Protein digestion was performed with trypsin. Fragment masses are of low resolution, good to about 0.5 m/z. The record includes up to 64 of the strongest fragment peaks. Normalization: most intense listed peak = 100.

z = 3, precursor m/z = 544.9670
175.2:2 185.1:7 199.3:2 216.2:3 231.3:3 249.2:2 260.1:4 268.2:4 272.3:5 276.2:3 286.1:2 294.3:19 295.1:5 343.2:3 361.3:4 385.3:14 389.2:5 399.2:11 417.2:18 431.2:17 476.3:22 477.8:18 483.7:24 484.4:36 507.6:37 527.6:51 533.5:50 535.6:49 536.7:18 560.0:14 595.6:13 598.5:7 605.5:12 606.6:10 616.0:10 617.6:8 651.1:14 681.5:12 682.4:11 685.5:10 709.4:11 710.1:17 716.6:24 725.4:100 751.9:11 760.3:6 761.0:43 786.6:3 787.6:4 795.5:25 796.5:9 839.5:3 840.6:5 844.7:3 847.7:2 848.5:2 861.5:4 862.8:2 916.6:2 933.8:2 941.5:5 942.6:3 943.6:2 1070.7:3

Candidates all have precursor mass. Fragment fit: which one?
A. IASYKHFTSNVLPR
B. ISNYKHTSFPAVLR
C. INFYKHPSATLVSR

A - IASYKHFTSNVLPR.

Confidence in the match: 0.99
Identified fragments: 175.2: y1, 185.1: b2, 343.2: y6^2+, 385.3: y3, 417.2: b4-H2O or b11^3+, 483.7: y12^3+, 484.4: y4, 507.6: y13^3+, 535.6: y9^2+, 598.5: y5, 616.0: b11-H2O^2+, 681.5: b12^2+ or y11^2+, 685.5: y6, 760.3: y13^2+, 786.6: y7, 1070.7: y9